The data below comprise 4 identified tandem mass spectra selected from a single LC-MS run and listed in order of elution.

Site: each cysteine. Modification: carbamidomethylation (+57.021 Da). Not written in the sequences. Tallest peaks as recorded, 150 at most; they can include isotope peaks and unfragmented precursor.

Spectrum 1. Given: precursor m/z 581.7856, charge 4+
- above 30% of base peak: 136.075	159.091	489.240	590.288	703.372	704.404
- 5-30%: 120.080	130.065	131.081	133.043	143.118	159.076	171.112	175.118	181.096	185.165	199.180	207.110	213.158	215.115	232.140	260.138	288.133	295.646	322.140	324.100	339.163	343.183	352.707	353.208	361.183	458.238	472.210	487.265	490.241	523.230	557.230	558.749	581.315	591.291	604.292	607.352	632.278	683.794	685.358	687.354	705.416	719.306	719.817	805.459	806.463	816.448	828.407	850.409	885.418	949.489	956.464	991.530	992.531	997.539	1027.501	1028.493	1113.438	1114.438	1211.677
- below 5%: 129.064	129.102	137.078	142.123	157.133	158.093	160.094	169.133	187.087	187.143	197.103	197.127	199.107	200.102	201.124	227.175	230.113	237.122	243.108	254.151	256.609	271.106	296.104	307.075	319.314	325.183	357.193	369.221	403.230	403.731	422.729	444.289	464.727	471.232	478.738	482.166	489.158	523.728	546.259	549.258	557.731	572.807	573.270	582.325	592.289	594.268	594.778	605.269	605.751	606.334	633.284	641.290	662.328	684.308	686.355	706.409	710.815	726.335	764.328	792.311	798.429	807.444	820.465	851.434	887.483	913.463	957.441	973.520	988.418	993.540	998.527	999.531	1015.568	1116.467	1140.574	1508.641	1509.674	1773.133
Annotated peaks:
y1: 175.12
y2: 232.14
y3: 361.18
y3++: 181.10
y4: 489.24
y5: 590.29
y5++: 295.65
y6: 703.37
y7: 816.45
y8: 887.48
y10: 1015.57
y12: 1211.68
y12++: 606.33
b2: 159.08
b3: 322.14
b4: 482.17
b9: 1113.44
b9++: 557.23
b10++: 605.75
b12++: 683.79
b13++: 719.31
b14: 1508.64
y1-NH3: 158.09
y2-NH3: 215.12
y4-H2O: 471.23
y4-NH3: 472.21
y5-NH3: 573.27
y6-H2O: 685.36
y6-H2O++: 343.18
y7-H2O: 798.43
y10-H2O: 997.54
y10-NH3: 998.53
y17-NH3++: 913.46
a2: 131.08
internal-GA: 129.06
internal-PV-CO: 169.13
internal-PV: 197.13
internal-LL-CO: 199.18
internal-GAA: 200.10
internal-LL: 227.18
internal-TQ: 230.11
internal-PVG: 254.15
internal-YC-CO: 296.10
internal-YC: 324.10
internal-PVGA: 325.18
internal-PYSHF: 632.28
imm F: 120.08
imm C(cam): 133.04
imm Y: 136.08
imm Y M+1: 137.08
y4 M+1: 490.24
b9++ M+1: 557.73
y5 M+1: 591.29
y5 M+2: 592.29
internal-PYSHF M+1: 633.28
y10-NH3 M+1: 999.53
b9 M+1: 1114.44
Likeliest peptide: SAYCPYSHFPVGAALLTQEGR (confidence 99%)
Modifications: only the fixed ones
Precursor neutral mass: 2323.113 Da
Order not shown by the fragments: S1-A2, P5-F9

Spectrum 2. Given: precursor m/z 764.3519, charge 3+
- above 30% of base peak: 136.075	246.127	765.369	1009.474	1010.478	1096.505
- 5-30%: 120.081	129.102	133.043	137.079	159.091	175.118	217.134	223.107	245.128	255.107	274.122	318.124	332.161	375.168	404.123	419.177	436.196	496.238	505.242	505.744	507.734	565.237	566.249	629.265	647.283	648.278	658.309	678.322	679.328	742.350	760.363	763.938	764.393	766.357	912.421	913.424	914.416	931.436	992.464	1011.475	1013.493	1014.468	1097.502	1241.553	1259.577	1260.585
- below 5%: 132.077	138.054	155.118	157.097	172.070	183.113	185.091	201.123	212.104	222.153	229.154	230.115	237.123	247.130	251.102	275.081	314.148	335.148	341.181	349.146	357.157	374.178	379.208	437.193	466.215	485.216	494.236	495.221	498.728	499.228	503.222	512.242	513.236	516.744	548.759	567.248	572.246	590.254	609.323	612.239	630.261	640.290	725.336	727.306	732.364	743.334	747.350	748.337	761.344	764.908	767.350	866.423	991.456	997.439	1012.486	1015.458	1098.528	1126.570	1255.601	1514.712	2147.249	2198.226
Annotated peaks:
y1: 175.12
y2: 335.15
y3: 436.20
y4: 565.24
y5: 678.32
y7: 912.42
y8: 1009.47
y8++: 505.24
y9: 1096.51
y9++: 548.76
y10: 1259.58
b2: 274.12
b3: 375.17
b4: 503.22
b5: 590.25
b6: 647.28
b7: 760.36
b9: 931.44
y2-NH3: 318.12
y3-NH3: 419.18
y6-H2O: 747.35
y6-NH3: 748.34
y6-H2O++: 374.18
y8-H2O: 991.46
y8-NH3: 992.46
y8-H2O++: 496.24
y10-H2O: 1241.55
b3-H2O: 357.16
b4-H2O: 485.22
b5-H2O: 572.25
b6-H2O: 629.27
b7-H2O: 742.35
b7-NH3: 743.33
b9-NH3: 914.42
b10-H2O: 1014.47
b10-NH3: 1015.46
a1: 133.04
a2: 246.13
a7: 732.36
internal-SP-CO: 157.10
internal-NG: 172.07
internal-SL-H2O: 183.11
internal-SP: 185.09
internal-SL: 201.12
internal-TQ-H2O: 212.10
internal-PF-CO: 217.13
internal-YS-CO: 223.11
internal-TQ: 230.12
internal-PF: 245.13
internal-YS: 251.10
internal-SPF-H2O: 314.15
internal-SPF: 332.16
internal-YSPF: 495.22
imm F: 120.08
imm Y: 136.08
imm Y M+1: 137.08
a2 M+1: 247.13
y8++ M+1: 505.74
y5 M+1: 679.33
y7 M+1: 913.42
y8 M+1: 1010.48
y8 M+2: 1011.48
y8 M+3: 1012.49
y9 M+1: 1097.50
y10 M+1: 1260.59
Likeliest peptide: CLTQSGINGTYSPFSLETCR (confidence 99%)
Modifications: only the fixed ones
Precursor neutral mass: 2290.034 Da
Order not shown by the fragments: C1-L2, N8-G9, F14-S15

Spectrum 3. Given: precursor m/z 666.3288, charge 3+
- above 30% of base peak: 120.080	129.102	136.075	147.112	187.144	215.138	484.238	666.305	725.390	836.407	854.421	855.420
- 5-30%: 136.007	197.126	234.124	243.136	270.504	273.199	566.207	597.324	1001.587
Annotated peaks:
y1: 147.11
y4: 484.24
y5: 597.32
y6: 725.39
y7: 854.42
b2: 243.14
y1-H2O: 129.10
y7-H2O: 836.41
a2: 215.14
imm Y: 136.08
y7 M+1: 855.42
Likeliest peptide: ELTTEIDNNIEQISSYK (confidence 90%)
Modifications: none
Precursor neutral mass: 1995.965 Da
Order not shown by the fragments: E1-L2, T3-I10, S14-Y16

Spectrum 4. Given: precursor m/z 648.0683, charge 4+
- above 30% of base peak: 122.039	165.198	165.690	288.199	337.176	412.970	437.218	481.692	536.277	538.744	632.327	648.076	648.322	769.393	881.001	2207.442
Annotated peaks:
y2: 288.20
y6: 632.33
y7: 769.39
b4: 437.22
b5: 536.28
b6++: 337.18
Likeliest peptide: HGEIVHIECELNFEIHGSAEIR (confidence 90%)
Modifications: only the fixed ones
Precursor neutral mass: 2588.244 Da
Order not shown by the fragments: H1-I4, I7-I15, G17-E20, I21-R22

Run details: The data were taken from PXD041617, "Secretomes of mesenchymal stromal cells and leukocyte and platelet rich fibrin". The sample analysed here came from Homo sapiens. The sample: material: L-PRF conditioned medium; extract: conditioned medium, 3 kDa ultrafiltration. The peptides come from proteins digested with trypsin. Instrument used: LTQ Orbitrap Elite. Fragmentation used: HCD.